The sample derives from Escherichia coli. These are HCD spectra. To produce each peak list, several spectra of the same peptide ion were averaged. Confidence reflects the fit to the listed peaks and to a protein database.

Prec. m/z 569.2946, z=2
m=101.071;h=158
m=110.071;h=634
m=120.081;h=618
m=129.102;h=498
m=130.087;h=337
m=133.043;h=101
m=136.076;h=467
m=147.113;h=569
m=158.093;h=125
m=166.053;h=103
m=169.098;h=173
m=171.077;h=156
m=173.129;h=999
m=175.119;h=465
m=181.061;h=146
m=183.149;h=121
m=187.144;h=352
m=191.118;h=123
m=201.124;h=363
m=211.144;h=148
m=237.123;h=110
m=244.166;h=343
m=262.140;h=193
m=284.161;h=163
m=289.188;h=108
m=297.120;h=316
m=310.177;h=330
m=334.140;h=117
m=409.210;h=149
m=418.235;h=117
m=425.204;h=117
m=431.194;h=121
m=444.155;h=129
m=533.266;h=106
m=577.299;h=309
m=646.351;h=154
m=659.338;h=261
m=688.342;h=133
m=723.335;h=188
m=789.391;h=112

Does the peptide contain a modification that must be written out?
Yes, it has oxidation on M6.

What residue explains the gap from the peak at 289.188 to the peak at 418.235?
Gap 129.047: glutamate (E), residue mass 129.043.

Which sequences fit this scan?
SLTLGM(+15.99)TEAAK
Posterior probability: 99%

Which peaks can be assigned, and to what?
129.10,y1-18
130.09,y1-17
147.11,y1
173.13,a2
201.12,b2
284.16,b3-18
289.19,y3
418.24,y4
659.34,y7-64
723.34,y7

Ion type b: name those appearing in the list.
b2.